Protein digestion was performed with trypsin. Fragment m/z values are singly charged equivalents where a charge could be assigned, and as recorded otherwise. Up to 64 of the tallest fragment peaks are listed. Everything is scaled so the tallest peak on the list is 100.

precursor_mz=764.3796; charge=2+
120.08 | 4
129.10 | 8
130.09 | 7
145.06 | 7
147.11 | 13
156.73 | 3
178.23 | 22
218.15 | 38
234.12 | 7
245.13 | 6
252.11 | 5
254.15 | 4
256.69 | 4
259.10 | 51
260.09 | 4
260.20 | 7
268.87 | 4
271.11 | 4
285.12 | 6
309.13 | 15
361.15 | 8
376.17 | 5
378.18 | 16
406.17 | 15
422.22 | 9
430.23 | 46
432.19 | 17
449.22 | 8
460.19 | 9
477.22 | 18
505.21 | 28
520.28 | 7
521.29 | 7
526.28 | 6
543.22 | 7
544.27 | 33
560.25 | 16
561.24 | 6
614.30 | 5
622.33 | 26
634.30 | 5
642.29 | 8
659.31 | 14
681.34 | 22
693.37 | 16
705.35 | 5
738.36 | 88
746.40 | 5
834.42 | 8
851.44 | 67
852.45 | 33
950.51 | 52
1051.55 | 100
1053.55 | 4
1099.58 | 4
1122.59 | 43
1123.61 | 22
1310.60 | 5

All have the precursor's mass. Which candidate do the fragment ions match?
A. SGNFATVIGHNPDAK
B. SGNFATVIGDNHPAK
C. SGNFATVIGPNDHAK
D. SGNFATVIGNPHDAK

The answer is A. Matched b and y ions: 16 for A, 14 for B, 14 for C and 14 for D.

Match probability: 0.99
Annotation: 120.08 is immonium F, 129.10 is y1-H2O, 130.09 is y1-NH3, 145.06 is b2, 147.11 is y1, 218.15 is y2, 252.11 is int HN, 259.10 is b3, 309.13 is int GHN, 378.18 is a4, 406.17 is b4, 422.22 is int IGHN, 430.23 is y4, 449.22 is a5, 460.19 is b5-NH3, 477.22 is b5, 526.28 is y10^2+, 544.27 is y5, 560.25 is b6-H2O, 561.24 is b6-NH3, 659.31 is b7-H2O, 681.34 is y6, 738.36 is y7, 834.42 is y8-NH3, 851.44 is y8, 950.51 is y9, 1051.55 is y10, 1122.59 is y11, 1310.60 is b13